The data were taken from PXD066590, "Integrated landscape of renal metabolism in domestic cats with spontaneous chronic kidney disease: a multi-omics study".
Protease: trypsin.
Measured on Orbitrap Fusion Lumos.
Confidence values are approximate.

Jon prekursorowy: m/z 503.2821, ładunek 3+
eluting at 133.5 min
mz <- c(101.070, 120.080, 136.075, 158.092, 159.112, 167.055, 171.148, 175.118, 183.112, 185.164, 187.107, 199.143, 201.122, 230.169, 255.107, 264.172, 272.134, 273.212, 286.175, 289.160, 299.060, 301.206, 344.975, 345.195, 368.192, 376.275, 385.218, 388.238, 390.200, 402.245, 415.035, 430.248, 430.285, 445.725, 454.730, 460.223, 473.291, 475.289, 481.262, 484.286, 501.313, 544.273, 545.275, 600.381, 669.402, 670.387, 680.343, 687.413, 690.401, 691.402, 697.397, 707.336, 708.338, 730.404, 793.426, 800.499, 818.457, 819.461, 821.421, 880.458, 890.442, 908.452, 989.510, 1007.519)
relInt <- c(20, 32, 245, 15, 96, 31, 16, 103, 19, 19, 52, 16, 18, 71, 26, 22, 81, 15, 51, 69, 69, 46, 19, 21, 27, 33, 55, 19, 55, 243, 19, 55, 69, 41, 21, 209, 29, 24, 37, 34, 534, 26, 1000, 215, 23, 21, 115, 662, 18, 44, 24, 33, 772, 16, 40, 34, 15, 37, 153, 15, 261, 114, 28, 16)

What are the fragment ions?
y1 +R 175.118
y2 +N 289.160
y3 +L 402.245
y4 +V 501.313
y5 +V 600.381
y6 +S 687.413
y7 +L 800.499
b1 +[TMT6plex]-A 301.206
b2 +E 430.248
b3 +D 545.275
b4 +Y 708.338
b5 +L 821.421
b6 +S 908.452
b7 +V 1007.519
y1-NH3 158.092
y2-NH3 272.134
y3-NH3 385.218
y4-NH3 484.286
y6-H2O 669.402
y6-NH3 670.387
b6-H2O 890.442
b7-H2O 989.510
a1 273.212
a4 680.343
a5 793.426
a6 880.458
int. SV-CO 159.112
int. VV-CO 171.148
int. LS-H2O 183.112
int. SV 187.107
int. VV 199.143
int. LS 201.122
int. SVV 286.175
immonium Y 136.075
cleaved tag 230.169

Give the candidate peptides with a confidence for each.
1. [TMT6plex]-AEDYLSVVLNR (confident)

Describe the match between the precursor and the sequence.
Calculated m/z 503.2821 implies an error of 0.0 ppm.